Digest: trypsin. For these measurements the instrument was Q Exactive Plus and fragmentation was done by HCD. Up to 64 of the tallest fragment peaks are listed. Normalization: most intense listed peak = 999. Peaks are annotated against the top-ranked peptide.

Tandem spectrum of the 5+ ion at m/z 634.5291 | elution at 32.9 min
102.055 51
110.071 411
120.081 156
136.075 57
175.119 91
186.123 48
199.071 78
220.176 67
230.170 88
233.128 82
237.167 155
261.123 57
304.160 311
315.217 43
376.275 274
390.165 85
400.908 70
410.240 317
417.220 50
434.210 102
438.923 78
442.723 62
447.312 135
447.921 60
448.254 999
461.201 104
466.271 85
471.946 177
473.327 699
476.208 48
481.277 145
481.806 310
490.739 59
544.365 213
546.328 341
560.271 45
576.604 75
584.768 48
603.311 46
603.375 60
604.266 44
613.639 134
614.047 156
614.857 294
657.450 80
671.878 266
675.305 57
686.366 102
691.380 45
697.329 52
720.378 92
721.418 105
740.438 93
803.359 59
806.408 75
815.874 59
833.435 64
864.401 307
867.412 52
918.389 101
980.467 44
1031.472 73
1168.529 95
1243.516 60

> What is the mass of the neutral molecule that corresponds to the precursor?
Neutral mass = 5 × (m/z − 1.00728) = 3167.609 Da.

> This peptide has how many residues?
23 residues long.

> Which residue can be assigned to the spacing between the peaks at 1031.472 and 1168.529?
A residue mass of 137.059, that of histidine (H), matches the observed gap of 137.057.

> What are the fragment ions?
175.119 y1 +R, 304.160 y2 +E, 476.208 y4 +GD, 604.266 y5 +Q, 675.305 y6 +A, 803.359 y7 +Q, 918.389 y8 +D, 1031.472 y9 +L, 1168.529 y10 +H, 584.768 y10(2+), 815.874 y14(2+), 864.401 y15(2+) +P, 576.604 y15(3+), 481.806 b4(2+), 546.328 b5(2+) +E, 614.857 b6(2+) +H, 410.240 b6(3+), 671.878 b7(2+) +N, 448.254 b7(3+), 721.418 b8(2+) +V, 481.277 b8(3+), 233.128 internal PY-28, 261.123 internal PY, 390.165 internal PYE, 461.201 internal PYEA, 560.271 internal PYEAV, 697.329 internal PYEAVH, 102.055 Imm-E, 110.071 Imm-H, 120.081 Imm-F, 136.075 Imm-Y, 230.170 cleaved tag

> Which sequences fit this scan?
[+229.1629]-K[+229.1629]FLDEHNVPYEAVHLDQAQGDER
Conf.: almost certain, 99%
Lower-ranked matches: none
Apparently also in the isolation window: [+229.1629]-TM[+15.9949]LEM[+15.9949]C[+57.0215]SEIAPK[+229.1629] (3+, m/z 633.99): 376.275 y1, 473.327 y2, 544.365 y3, 657.450 y4, 720.378 b4, 867.412 b5, 1243.516 b8